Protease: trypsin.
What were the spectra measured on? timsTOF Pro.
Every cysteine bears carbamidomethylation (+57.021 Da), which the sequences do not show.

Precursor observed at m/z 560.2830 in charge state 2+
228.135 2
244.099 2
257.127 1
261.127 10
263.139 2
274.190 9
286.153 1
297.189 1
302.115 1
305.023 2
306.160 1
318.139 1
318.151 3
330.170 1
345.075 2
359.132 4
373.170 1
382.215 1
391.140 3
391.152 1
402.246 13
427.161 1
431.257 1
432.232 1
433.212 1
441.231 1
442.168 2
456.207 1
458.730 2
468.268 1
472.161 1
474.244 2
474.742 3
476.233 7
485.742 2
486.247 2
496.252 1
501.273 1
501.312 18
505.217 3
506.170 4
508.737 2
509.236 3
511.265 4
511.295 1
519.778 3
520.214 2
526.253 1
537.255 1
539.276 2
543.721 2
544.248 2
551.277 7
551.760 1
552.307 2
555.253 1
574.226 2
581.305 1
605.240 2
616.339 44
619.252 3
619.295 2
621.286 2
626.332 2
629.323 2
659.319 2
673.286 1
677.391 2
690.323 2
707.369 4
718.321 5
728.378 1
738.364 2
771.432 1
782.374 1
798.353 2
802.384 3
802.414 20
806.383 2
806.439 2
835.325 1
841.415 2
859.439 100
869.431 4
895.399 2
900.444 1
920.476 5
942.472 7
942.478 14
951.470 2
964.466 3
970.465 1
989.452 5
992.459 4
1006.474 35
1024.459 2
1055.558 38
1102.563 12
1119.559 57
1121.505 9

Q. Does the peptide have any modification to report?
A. Yes. Mods: oxidation on M2.

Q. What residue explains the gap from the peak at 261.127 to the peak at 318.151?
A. A gap of 57.024 fits glycine (G), residue mass 57.021.

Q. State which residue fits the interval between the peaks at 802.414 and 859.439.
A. Here the gap is 57.025, a match for glycine (G) with its residue mass of 57.021.

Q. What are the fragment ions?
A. 859.439: y7+ | 1119.559: prec+ | 616.339: y5+ | 1006.474: y8+ | 802.414: y6+ | 501.312: y4+ | 942.478: y8-CH4SO+ | 402.246: y3+ | 261.127: b2+ | 274.190: y2+ | 551.277: prec-H2O++ | 989.452: y8-NH3+ | 718.321: b6+ | 359.132: GWD internal | 506.170: M[Oxidation]GWD internal | 318.151: b3+ | 391.140: M[Oxidation]GW internal | 619.252: b5+ | 690.323: a6+ | 228.135: VQ internal | 555.253: b5-CH4SO+

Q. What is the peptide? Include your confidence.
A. LM[Oxidation]GWDVQVR
Conf.: very strong

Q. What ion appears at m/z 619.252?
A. The peak at m/z 619.252 belongs to b5+, i.e. the first 5 residues (LMGWD), charge 1+.

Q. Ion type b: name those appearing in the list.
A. b2, b3, b5 and b6.